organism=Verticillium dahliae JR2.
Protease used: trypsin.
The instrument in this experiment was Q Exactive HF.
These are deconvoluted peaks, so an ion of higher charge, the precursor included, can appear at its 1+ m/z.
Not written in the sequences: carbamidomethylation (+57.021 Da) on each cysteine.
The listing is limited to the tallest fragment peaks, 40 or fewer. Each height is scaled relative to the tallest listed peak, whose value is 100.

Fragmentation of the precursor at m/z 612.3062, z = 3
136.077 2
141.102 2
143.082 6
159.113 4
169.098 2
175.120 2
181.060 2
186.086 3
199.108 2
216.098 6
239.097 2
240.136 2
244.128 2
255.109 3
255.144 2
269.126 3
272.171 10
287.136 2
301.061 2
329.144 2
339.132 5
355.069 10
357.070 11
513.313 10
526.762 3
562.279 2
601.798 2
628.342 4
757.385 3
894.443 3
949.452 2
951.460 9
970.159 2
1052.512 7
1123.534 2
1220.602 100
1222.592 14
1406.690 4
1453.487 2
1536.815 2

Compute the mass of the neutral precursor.
Neutral mass: 1833.897 Da; formula: (m/z − 1.00728) × 3.

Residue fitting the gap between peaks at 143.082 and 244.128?
Gap: 101.046 | Match: threonine (T) | Residue mass: 101.048

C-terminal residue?
Arginine (R)

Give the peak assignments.
y1 +R at 175.120; y2 +P at 272.171; y4 +QI at 513.313; y5 +D at 628.342; y6 +E at 757.385; y7 +H at 894.443; y8 +G at 951.460; y9 +T at 1052.512; y9^2+ at 526.762; y10 +A at 1123.534; y10^2+ at 562.279; y11 +P at 1220.602; y13 +SV at 1406.690; b2 +AA at 143.082; b3 +T at 244.128; y2-17 at 255.144; y11-18^2+ at 601.798; int(PA-28) at 141.102; int(PA) at 169.098; int(NA) at 186.086; int(TN) at 216.098; int(ATN-18) at 269.126; int(ATN) at 287.136

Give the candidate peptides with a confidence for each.
  AATNASVPATGHEDQIPR [almost certain, 99%]

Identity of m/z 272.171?
m/z 272.171 is y2: the last 2 residues (PR), charge 1+.

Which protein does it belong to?
Uncharacterized protein (BJF96_g519, A0AA44WRB0), residues 47 to 64.

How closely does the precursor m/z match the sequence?
Calculated m/z: 612.3063; error: -0.1 ppm.

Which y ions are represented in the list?
y1, y2, y4, y5, y6, y7, y8, y9, y10, y11 and y13.